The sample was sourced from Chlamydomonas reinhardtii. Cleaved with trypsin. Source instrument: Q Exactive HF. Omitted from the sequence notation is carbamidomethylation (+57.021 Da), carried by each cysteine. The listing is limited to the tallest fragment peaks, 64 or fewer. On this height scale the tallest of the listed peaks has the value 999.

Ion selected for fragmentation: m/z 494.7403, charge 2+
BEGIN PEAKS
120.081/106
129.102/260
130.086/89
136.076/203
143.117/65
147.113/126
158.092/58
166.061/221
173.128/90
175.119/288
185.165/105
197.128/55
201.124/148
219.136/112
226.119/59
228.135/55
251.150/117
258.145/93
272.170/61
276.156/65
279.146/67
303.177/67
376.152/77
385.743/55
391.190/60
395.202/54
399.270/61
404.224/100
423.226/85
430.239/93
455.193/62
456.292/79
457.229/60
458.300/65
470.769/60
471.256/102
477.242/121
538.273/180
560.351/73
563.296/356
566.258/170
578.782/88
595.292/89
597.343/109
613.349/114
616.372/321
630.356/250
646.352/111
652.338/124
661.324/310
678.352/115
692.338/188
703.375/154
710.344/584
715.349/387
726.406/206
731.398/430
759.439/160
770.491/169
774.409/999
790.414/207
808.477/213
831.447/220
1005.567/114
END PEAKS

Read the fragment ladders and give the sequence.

Neutral mass 987.466 Da (precursor m/z 494.7403, 2+).

With water plus a proton (19.018) as the starting point, the y ladder from the C-terminus reads:
y1 147.113: +128.095 = K
y2 276.156: +129.043 = E
y3 423.226: +147.070 = F
y(n) 710.344: +287.118 = perhaps T + W (order unknown)
Subtract the last y ion from the whole peptide (MH+): 278.13 = a gap, left open

In the b series, reading runs from the N-terminus and begins at a proton (1.007):
b1 166.061: +165.054 = H with the terminal +27.99
b2 279.146: +113.085 = L/I
b(n) 566.258: +287.112 = perhaps T + W (order unknown)
Whole peptide (MH+, less water) minus the last b ion: 404.20 = a gap, left open

From these steps alone: (fo)-HL(287.112 Da)FEK. Read L as L or I.

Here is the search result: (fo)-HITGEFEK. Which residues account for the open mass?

TGE weighs 287.112, for the gap of 287.112.
Whole peptide: calculated 987.466 Da, measured 987.466.

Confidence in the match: 0.85
Peak identities:
y6+ 710.344
y1-H2O+ 129.102
b1+ 166.061
b5+ 566.258
y1+ 147.113
a2+ 251.150
imm. F 120.081
y2-H2O+ 258.145
y1-NH3+ 130.086
y3+ 423.226
b2+ 279.146
y2+ 276.156